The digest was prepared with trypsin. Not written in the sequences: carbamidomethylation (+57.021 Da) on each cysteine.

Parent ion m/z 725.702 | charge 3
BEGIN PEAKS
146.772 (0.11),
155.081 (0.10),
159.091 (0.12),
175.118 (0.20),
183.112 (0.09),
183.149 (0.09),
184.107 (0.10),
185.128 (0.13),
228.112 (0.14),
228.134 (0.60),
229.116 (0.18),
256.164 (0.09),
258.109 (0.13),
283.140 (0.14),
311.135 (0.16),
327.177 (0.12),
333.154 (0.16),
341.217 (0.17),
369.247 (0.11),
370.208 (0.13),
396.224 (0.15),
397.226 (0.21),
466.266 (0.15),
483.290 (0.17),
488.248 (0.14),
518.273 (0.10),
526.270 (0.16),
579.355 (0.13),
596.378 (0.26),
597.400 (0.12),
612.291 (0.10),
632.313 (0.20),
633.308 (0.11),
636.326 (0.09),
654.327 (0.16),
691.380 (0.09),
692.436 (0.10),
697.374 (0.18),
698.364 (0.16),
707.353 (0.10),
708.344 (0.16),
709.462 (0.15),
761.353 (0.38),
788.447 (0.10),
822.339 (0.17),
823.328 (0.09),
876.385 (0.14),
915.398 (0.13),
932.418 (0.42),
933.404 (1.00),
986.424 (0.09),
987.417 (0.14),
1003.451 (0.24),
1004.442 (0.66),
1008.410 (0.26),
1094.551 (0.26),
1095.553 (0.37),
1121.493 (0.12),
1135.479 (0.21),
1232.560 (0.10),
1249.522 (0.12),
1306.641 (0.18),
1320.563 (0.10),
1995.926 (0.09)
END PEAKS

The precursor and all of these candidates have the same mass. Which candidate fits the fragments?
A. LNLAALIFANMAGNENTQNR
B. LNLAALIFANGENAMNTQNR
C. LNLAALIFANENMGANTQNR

Option A: LNLAALIFANMAGNENTQNR.

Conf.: 0.99
Labelled peaks: y1 +R = 175.118 | y4 +TQN = 518.273 | y5 +N = 632.313 | y6 +E = 761.353 | y8 +GN = 932.418 | y9 +A = 1003.451 | b2 +LN = 228.134 | b3 +L = 341.217 | b5 +AA = 483.290 | b6 +L = 596.378 | b7 +I = 709.462 | y8-17 = 915.398 | y9-17 = 986.424 | b5-17 = 466.266 | b6-17 = 579.355 | b7-17 = 692.436 | int(LAA) = 256.164 | int(FAN) = 333.154 | int(LAAL) = 369.247 | int(NLAA) = 370.208